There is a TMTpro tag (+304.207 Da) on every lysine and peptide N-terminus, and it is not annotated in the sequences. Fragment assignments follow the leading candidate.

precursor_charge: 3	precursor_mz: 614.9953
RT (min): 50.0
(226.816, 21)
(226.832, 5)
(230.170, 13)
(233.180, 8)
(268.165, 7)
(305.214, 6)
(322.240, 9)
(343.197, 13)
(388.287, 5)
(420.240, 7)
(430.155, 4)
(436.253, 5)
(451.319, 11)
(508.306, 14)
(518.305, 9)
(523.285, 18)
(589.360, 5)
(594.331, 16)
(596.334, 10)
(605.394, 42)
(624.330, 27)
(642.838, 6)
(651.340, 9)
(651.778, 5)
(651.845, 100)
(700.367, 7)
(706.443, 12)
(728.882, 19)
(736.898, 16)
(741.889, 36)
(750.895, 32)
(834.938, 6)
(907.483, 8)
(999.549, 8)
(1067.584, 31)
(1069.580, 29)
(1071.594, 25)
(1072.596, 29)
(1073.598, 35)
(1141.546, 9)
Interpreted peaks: {"343.20": "y4", "420.24": "b1", "508.31": "b3++", "594.33": "b5++", "651.85": "b6++", "700.37": "b7++", "750.90": "b8++", "834.94": "b10++", "523.29": "y6-H2O", "642.84": "b6-H2O++", "741.89": "b8-H2O++", "268.17": "internal PAV", "305.21": "whole tag"}
Best hit: DYKGDDPTPAVG - confident
Elemental formula: C69[13C]14H129N15[15N]4O27
Calculated mass: 1841.9656 Da
Mass error: -0.8 ppm
Bonds covered: 7 of 11
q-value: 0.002
Measured neutral mass: 1841.964 Da

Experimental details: Proteins were proteolysed with trypsin. Run on Orbitrap Fusion Lumos.